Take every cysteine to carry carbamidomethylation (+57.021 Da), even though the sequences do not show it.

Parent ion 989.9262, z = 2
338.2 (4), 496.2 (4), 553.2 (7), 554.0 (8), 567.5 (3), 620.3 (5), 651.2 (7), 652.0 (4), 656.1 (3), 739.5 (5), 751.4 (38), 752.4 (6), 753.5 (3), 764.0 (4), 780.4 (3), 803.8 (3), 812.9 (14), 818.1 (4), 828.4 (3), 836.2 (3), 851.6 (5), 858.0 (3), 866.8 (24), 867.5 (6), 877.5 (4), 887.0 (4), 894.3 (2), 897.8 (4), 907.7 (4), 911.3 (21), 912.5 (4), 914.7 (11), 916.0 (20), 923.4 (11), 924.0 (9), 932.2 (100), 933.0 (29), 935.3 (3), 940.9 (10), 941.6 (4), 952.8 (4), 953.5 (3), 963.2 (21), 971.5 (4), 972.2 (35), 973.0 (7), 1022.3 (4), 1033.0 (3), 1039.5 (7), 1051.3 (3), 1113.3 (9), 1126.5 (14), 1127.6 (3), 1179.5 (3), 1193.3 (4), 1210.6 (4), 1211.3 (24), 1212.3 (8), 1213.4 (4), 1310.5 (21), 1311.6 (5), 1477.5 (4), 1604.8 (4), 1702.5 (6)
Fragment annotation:
b3-17 338.2
y4 496.2
y5 567.5
b5-18 651.2
y13^2 739.5
y7 751.4
y7 M+1 752.4
y14-98^2 764.0
y14^2 812.9
y15-98^2 828.4
b7-17 836.2
y8-17 894.3
y8 911.3
y8 M+1 912.5
b8-17 923.4
precursor-98^2 940.9
y9 1039.5
b9-17 1051.3
y10 1126.5
y10 M+1 1127.6
b10-17 1211.3
b10-17 M+1 1212.3
y12 1310.5
y12 M+1 1311.6
y13 1477.5
b15-17 1702.5
Possible peptides:
  QPEFS[+79.9663]PSSQCPSAHVQL (secure, 99%)
PTMs: phosphorylation on S5
Molecular formula: C81H124N23O31PS
Cleavages seen: 9 of 16
Residues the ladder does not order: Q1-E3, P6-S7, P11-S12, H14-L17

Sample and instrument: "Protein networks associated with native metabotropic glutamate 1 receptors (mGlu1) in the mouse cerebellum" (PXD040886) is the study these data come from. Species: Mus musculus. Proteolysis: trypsin. Run on LTQ Orbitrap, fragmented with CID. The fragment scans are low resolution (about ±0.5 m/z).